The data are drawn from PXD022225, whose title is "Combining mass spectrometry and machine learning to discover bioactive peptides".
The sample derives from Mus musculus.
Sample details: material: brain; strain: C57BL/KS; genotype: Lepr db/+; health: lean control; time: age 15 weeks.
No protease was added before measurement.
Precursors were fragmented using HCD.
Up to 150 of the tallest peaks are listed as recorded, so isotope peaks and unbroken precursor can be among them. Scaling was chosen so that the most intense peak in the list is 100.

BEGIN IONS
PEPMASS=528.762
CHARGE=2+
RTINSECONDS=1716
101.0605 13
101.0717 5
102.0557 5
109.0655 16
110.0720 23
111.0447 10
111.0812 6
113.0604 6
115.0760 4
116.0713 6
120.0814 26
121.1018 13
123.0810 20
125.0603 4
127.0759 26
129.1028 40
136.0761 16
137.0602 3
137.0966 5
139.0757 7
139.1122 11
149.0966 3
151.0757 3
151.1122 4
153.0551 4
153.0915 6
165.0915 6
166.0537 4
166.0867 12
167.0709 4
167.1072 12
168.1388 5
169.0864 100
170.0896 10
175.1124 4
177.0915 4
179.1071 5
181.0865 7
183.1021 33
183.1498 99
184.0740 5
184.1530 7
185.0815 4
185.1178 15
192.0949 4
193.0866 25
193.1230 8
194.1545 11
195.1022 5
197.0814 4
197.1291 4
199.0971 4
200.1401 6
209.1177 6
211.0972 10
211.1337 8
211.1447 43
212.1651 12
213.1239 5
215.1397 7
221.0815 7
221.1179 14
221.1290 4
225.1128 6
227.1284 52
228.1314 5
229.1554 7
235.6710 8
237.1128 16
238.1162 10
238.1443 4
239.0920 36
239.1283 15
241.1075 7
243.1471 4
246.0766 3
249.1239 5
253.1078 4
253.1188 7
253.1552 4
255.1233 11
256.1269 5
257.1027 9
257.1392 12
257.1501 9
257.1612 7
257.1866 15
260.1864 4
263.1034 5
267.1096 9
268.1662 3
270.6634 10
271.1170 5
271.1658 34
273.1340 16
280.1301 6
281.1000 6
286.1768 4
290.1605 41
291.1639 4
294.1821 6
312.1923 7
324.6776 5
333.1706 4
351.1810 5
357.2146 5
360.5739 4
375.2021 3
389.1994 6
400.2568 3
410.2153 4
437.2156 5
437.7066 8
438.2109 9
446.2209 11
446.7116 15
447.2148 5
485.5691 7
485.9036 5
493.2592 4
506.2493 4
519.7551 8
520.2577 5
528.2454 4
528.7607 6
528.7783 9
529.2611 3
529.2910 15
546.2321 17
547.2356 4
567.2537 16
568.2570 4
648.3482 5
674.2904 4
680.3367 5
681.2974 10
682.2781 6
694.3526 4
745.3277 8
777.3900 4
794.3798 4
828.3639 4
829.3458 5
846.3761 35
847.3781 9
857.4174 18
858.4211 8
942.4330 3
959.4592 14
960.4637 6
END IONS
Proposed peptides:
1. PLTAQHENF (confident)
Elemental formula: C47H69N13O15 | Theoretical neutral mass: 1055.5036 Da | Bond coverage: 8 of 8 | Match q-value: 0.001 | Precursor neutral mass: 1055.509 Da
Peak identities: 101.0717 = immonium Q, 102.0557 = immonium E, 110.0720 = immonium H, 120.0814 = immonium F, 166.0867 = y1, 183.1498 = a2, 184.1530 = a2 isotope, 211.1447 = b2, 263.1034 = y2-NH3, 268.1662 = internal-LTA-H2O, 280.1301 = y2, 286.1768 = internal-LTA, 294.1821 = b3-H2O, 312.1923 = b3, 324.6776 = b6²⁺, 389.1994 = b7²⁺, 437.2156 = b8-H2O²⁺, 437.7066 = b8-NH3²⁺, 438.2109 = internal-TAQH, 446.2209 = b8²⁺, 519.7551 = p-H2O²⁺, 520.2577 = p-H2O²⁺ isotope, 528.7607 = p²⁺, 529.2611 = p²⁺ isotope, 546.2321 = y4, 547.2356 = y4 isotope, 648.3482 = b6, 674.2904 = y5, 745.3277 = y6, 777.3900 = b7, 828.3639 = y7-H2O, 829.3458 = y7-NH3, 846.3761 = y7, 847.3781 = y7 isotope, 942.4330 = y8-NH3, 959.4592 = y8, 960.4637 = y8 isotope